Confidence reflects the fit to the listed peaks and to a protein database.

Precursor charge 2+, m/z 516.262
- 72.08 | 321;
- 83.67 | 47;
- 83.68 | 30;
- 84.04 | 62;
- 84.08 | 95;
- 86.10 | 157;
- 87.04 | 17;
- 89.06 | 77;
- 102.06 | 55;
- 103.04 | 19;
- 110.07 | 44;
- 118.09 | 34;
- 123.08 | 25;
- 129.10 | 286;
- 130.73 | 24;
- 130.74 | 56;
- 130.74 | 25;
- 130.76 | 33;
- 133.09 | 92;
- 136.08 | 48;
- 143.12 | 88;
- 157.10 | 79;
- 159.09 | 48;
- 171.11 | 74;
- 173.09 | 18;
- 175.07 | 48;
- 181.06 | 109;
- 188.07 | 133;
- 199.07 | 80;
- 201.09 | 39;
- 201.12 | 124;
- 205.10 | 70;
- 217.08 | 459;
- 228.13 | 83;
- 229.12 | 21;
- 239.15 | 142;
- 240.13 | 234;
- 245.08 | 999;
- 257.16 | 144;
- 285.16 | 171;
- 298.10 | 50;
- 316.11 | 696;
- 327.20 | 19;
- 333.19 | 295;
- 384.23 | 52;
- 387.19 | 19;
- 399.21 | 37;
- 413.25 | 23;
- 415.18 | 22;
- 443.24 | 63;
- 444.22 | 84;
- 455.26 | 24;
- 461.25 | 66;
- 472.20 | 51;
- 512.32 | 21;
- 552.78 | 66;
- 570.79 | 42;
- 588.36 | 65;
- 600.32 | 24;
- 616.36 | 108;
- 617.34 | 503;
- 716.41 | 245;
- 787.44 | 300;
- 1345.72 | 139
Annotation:
ion	m/z
y1 +W	205.10
y2 +K	333.19
y3 +Q	461.25
y5 +GV	617.34
y6 +V	716.41
y7 +A	787.44
b2 +DE	245.08
b3 +A	316.11
b4 +V	415.18
b5 +G	472.20
y3-H2O	443.24
y3-NH3	444.22
y5-NH3	600.32
b3-H2O	298.10
a2	217.08
a4	387.19
int VG-CO	129.10
int AV-CO	143.12
int VG	157.10
int AV	171.11
int EA-CO	173.09
int EA	201.09
int VQ	228.13
int QK	257.16
int GVQ	285.16
int AVGV	327.20
int VGVQ	384.23
int GVQK	413.25
immonium V	72.08
immonium E-H2O	84.04
immonium K-NH3	84.08
immonium E	102.06
immonium W	159.09
What it could be:
1) DEAVGVQKW - 99%
Formula: C46H70N12O15 | Backbone bonds with an ion: 7 of 8 | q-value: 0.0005 | From protein: Bridge-like lipid transfer protein family member 2 (BLTP2, Q14667) | Organism: Homo sapiens | Neutral mass: 1030.509 Da | Stretches of unproven order: D1-E2

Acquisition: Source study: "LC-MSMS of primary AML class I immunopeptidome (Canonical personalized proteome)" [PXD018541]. Derived from Homo sapiens. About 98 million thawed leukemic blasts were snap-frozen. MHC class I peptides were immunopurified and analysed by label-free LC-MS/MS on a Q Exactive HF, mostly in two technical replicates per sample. Experimental condition: material: leukemic blasts; clinical group: acute myeloid leukemia; extract: MHC class I peptides. The peptides were not produced by a protease digestion step. Which instrument? Q Exactive HF.